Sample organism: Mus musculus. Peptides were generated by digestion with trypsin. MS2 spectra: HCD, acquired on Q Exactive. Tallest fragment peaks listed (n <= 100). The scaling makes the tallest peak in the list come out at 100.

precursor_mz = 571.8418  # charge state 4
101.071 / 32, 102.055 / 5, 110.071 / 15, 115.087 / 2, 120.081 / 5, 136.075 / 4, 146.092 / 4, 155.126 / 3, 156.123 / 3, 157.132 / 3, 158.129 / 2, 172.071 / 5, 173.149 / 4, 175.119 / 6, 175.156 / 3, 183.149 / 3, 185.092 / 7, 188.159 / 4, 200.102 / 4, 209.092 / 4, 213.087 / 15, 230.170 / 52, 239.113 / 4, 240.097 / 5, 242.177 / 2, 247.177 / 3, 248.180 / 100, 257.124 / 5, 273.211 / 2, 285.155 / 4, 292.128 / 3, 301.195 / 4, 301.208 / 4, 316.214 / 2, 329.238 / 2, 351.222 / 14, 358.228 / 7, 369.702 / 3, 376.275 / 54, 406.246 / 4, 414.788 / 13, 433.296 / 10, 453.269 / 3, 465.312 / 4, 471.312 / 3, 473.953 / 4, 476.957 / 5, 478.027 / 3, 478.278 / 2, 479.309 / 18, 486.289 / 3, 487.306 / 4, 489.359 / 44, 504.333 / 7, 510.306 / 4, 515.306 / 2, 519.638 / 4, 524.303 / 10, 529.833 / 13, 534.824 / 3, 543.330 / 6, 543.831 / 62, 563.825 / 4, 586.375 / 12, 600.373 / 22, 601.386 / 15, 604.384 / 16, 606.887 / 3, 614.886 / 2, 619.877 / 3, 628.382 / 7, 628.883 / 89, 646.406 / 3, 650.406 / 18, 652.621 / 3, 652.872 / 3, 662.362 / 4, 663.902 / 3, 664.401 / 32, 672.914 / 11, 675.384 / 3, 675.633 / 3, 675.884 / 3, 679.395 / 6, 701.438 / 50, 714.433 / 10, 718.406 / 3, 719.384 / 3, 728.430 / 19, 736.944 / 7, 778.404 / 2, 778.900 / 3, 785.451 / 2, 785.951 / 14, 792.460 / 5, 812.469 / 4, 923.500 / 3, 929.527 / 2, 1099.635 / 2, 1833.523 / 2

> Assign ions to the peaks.
ion	m/z
y1 +K(+229.16)	376.275
y2 +L	489.359
y3 +D	604.384
y4 +P	701.438
y4 2+	351.222
b1 +(+229.16)-Q	358.228
b2 +L	471.312
b3 2+ +K(+229.16)	414.788
b4 2+ +E	479.309
b5 2+ +E	543.831
b6 2+ +L	600.373
b7 2+ +G	628.883
b8 2+ +A	664.401
b9 2+ +Q	728.430
b10 2+ +Q	792.460
y3-H2O	586.375
y5-NH3	812.469
y5-H2O 2+	406.246
b5-H2O 2+	534.824
b7-H2O 2+	619.877
internal-PD-CO	185.092
internal-AQ	200.102
internal-PD	213.087
internal-QQ	257.124
internal-K(+229.16)E	487.306
immonium Q	101.071
immonium E	102.055
whole tag	230.170

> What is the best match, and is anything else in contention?
(+229.16)-QLK(+229.16)EELGAQQPDLK(+229.16)
Match confidence: 99%
Other contenders: none

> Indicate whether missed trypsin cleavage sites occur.
Cleavage did not occur after K3; the total is 1.

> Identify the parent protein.
Sepiapterin reductase (Spr, Q64105), residues 50 to 63.

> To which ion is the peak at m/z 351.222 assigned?
The ion observed at m/z 351.222 is y4 2+. It represents the last 4 residues (PDLK), charge 2+.